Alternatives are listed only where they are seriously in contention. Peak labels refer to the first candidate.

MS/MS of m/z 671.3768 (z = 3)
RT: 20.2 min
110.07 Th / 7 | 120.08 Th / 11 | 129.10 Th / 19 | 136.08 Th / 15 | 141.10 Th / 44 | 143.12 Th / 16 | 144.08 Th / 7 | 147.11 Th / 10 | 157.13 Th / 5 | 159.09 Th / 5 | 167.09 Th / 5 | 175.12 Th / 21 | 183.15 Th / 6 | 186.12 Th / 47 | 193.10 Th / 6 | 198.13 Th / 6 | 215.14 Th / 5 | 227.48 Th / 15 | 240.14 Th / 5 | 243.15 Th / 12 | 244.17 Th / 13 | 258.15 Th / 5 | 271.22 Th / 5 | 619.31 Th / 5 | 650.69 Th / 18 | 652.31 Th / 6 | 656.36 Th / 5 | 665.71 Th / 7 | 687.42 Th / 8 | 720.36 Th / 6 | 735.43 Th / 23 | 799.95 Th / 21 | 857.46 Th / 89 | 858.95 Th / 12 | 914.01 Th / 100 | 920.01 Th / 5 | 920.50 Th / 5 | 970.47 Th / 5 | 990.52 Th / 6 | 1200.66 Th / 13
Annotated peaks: 175.12 [y1]; 687.42 [y6]; 990.52 [y9]; 1200.66 [y11]; 735.43 [y13^2]; 799.95 [y14^2]; 857.46 [y15^2]; 914.01 [y16^2]; 656.36 [b5]; 141.10 [b2-H2O^2]; 271.22 [a2]; 665.71 [prec-NH3^3]
Potential peptides:
1. K(cam)LDEIRPLSSETGLLQR (prob. 55%)
2. (cam)-KLDEIRPLSSETGLLQR (prob. 35%)
Too few site-determining ions to place the modification firmly.

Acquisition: For digestion, trypsin was used. Spectra from Q Exactive HF, fragmentation method HCD.